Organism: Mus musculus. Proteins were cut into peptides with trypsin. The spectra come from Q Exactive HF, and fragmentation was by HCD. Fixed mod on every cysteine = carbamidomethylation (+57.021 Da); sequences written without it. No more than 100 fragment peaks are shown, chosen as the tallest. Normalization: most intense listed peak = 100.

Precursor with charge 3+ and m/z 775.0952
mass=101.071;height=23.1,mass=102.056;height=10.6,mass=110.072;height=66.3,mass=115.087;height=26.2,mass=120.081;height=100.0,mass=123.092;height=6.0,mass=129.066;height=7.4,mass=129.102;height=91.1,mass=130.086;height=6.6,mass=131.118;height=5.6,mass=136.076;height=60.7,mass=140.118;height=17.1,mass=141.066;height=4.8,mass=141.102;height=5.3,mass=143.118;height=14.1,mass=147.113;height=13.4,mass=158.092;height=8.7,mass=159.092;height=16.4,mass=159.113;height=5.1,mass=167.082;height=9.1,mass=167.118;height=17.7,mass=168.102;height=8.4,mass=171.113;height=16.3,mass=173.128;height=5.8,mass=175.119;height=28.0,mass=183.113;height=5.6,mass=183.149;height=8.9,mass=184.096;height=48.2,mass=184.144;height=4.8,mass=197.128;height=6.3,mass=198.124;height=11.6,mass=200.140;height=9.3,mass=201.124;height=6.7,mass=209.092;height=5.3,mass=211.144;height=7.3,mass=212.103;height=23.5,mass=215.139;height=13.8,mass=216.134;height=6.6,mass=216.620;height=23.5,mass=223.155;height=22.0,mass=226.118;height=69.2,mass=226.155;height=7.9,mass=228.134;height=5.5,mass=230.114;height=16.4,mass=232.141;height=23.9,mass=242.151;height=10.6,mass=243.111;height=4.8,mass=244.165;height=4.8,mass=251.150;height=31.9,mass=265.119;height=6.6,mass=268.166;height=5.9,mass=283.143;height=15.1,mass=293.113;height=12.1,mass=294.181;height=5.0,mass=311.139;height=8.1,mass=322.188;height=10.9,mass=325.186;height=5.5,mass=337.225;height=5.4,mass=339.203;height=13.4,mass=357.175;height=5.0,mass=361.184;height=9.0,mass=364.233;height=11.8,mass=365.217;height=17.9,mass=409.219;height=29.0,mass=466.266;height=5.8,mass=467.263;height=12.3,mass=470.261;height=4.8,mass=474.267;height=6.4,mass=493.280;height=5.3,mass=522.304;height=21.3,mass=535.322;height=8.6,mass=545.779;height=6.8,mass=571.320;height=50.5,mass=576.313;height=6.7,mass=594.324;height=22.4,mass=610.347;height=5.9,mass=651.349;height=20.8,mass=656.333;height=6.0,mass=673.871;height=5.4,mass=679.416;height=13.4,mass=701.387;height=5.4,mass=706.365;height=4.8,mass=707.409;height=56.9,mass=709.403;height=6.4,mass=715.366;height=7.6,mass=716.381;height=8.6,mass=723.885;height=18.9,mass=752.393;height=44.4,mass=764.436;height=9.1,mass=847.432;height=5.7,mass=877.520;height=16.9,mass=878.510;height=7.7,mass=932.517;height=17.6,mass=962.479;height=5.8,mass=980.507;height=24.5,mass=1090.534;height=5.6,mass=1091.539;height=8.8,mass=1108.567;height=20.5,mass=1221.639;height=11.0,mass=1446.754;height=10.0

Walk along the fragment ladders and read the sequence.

The precursor's neutral mass is 2322.264 Da, given m/z 775.0952 and charge 3+.

We read the y series from the C-terminus, starting from water plus a proton (19.018):
y1 175.119: +156.101 = R
y2 322.188: +147.069 = F
y3 409.219: +87.031 = S
y4 522.304: +113.085 = L/I
y5 651.349: +129.045 = E
y6 752.393: +101.044 = T
y? 980.507: +228.114 = possibly D + L/I, or E + V (order not shown)
y? 1108.567: +128.060 = Q
y? 1221.639: +113.072 = L/I
y? 1446.754: +225.115 = possibly P + Q (order not shown)
MH+ exceeds the last y ion by 876.52, corresponding to a gap, left open

Beginning at a proton (1.007), read the b ions from the N-terminus:
b2 171.113: +170.106 = possibly A + V, or G + L/I (order not shown)
b3 268.166: +97.053 = P
b4 365.217: +97.051 = P
b6 535.322: +170.105 = possibly A + V, or G + L/I (order not shown)
b8 764.436: +229.114 = possibly Q + T (order not shown)
b9 877.520: +113.084 = L/I

From these steps alone: <gap 170.106>PP<gap 170.105><gap 229.114>L<gap 225.115>LQ<gap 228.114>TELSFR. L = Leu or Ile.

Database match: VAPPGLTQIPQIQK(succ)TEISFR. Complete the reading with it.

VA weighs 170.106, for the gap of 170.106.
GL weighs 170.106, for the gap of 170.105.
TQ weighs 229.106, for the gap of 229.114.
PQ weighs 225.111, for the gap of 225.115.
K(succ) weighs 228.111, for the gap of 228.114.
The whole peptide comes to 2322.258 Da, against 2322.264 measured.

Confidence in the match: fairly high
Peaks accounted for: {"120.081": "imm F", "752.393": "y6", "409.219": "y3", "175.119": "y1", "980.507": "y7", "101.071": "imm Q", "594.324": "internal-PPGLTQ", "522.304": "y4", "651.349": "y5", "1108.567": "y8", "723.885": "y11 2+", "365.217": "b4", "877.520": "b9", "171.113": "b2", "143.118": "a2", "339.203": "internal-QIP", "467.263": "internal-QIPQ", "1221.639": "y9", "322.188": "y2", "102.056": "imm E", "1446.754": "y11", "764.436": "b8", "1091.539": "y8-NH3", "158.092": "y1-NH3", "535.322": "b6", "715.366": "y11-NH3 2+", "545.779": "y8-H2O 2+", "268.166": "b3", "466.266": "internal-PPGLT", "337.225": "a4", "470.261": "internal-IQK(succ)"}